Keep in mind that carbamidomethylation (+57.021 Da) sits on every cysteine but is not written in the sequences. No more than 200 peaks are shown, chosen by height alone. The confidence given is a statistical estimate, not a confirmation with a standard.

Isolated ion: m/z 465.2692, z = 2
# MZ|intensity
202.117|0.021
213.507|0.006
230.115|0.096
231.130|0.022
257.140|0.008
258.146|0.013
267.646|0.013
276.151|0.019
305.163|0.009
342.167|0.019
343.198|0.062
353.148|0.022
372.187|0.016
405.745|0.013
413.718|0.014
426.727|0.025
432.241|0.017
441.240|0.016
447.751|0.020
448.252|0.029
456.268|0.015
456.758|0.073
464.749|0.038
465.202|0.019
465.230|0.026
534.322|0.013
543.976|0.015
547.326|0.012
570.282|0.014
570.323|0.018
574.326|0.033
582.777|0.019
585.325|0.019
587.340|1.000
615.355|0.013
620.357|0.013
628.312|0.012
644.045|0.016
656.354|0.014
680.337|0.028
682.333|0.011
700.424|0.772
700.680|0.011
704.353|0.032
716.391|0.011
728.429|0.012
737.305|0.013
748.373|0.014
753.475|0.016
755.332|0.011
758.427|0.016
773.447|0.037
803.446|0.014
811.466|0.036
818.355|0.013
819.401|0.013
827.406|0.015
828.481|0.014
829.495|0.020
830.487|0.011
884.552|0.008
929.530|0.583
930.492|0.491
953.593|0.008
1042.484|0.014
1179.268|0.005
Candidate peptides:
1) TQIPK(hib)EK (prob. 0.90)
Chemical formula: C41H72N10O14 | Calculated monoisotopic mass: 928.5229 Da | Bonds covered: 4 of 6 | From protein: Leucine--tRNA ligase, cytoplasmic (Lars1, Q8BMJ2) | Location: 650-656 | Species: Mus musculus | Measured neutral mass: 928.524 Da
Fragment ions:
y4 587.34
y5 700.42
p 929.53
b2 230.12
p-NH3^2 456.76
b3 343.20
y6-NH3 811.47
a2 202.12
y2 276.15
p-H2O^2 456.27
y6 828.48
y2-H2O 258.15
y6-H2O^2 405.75

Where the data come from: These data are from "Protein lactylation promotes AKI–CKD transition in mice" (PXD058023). The biological material was derived from Mus musculus. The sample: material: kidney. Protease: trypsin. Instrument = timsTOF Pro. Processing: isotope clusters collapsed and converted to charge 1; other peaks left as measured.